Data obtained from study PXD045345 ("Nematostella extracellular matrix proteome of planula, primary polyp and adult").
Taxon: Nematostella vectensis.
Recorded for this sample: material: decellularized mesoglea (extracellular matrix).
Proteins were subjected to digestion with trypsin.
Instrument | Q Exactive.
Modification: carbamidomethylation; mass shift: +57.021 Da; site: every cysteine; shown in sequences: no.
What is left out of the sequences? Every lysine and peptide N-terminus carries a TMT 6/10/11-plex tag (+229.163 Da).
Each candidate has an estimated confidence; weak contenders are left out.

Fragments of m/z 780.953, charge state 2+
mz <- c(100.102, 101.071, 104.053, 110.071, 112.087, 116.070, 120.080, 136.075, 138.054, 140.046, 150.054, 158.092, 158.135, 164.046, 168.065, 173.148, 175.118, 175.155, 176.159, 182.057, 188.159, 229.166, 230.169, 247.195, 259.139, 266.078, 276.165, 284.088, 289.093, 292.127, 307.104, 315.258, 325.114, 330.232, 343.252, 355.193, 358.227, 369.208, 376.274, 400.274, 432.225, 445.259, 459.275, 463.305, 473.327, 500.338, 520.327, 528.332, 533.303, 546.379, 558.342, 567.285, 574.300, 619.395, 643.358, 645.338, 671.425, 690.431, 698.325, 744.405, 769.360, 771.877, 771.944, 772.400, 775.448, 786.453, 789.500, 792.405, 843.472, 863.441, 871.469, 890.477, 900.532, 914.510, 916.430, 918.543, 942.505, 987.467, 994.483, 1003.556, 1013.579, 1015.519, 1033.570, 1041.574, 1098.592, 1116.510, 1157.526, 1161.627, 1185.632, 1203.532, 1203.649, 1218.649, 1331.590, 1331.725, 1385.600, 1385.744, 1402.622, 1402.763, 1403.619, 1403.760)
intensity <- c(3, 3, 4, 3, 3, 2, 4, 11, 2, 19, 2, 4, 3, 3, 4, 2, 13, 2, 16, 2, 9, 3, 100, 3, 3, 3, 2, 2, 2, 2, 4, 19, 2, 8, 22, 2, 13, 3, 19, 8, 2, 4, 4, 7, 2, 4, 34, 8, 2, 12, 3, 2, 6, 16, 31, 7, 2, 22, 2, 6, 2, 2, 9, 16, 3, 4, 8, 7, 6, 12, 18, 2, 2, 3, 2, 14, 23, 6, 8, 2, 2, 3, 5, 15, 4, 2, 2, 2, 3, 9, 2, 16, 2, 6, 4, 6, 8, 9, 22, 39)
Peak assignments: y_1 (376.274), y_2 (463.305), y_3 (520.327), y_4 (619.395), y_5 (690.431), y_6 (789.500), y_7 (918.543), y_8 (1033.570), y_9 (1161.627), y_10 (1218.649), b_1 (343.252), b_2 (400.274), b_3 (528.332), b_4 (643.358), b_5 (772.400), b_6 (871.469), b_7 (942.505), b_8 (1041.574), b_9 (1098.592), b_10 (1185.632), y_7-H2O (900.532), a_1 (315.258), a_3 (500.338), a_5 (744.405), a_6 (843.472), a_7 (914.510), a_8 (1013.579), p-H2O++ (771.944), immonium Q (101.071), whole tag (230.169)
Proposed sequence: IGQDEVAVGSK, probability 99%
Elemental formula: C62[13C]8H119N15[15N]2O22
Share of listed intensity explained: 54%
Bonds covered: 10 of 10
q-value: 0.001
From protein: Actin-interacting protein 1 (NEMVEDRAFT_v1g164461, A7RZB4)
Protein's organism: Nematostella vectensis
Measured neutral mass: 1559.891 Da
Termini: one end was not made by the enzyme
Residues whose order the peaks leave open: none